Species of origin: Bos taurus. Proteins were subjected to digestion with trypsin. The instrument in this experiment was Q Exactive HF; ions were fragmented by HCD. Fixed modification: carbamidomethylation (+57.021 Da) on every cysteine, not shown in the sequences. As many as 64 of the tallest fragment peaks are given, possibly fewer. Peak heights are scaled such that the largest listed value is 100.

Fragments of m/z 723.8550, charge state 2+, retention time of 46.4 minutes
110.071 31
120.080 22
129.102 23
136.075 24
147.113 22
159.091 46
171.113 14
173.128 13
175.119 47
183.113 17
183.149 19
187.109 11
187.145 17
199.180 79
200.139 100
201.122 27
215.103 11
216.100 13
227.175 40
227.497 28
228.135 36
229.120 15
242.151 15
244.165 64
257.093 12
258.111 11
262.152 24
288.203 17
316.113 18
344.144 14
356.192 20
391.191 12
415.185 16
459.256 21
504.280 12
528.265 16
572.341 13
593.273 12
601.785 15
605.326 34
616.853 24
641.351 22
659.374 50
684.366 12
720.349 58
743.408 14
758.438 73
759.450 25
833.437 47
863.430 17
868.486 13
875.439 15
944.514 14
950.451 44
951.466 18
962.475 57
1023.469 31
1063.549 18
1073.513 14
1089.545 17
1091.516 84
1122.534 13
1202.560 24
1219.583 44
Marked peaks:
y1 +R	175.119
y2 +S	262.152
y3 +E	391.191
y4 +L	504.280
y5 +T	605.326
y6 +D	720.349
y7 +I	833.437
y8 +E	962.475
y9 +E	1091.516
y10 +Q	1219.583
b2 +NL	228.135
b3 +Q	356.192
y9-H2O	1073.513
y10-NH3	1202.560
y10-NH3²⁺	601.785
a2	200.139
Matches:
- NLQEEIDTLESR, 75%
Observed mass: 1445.695 Da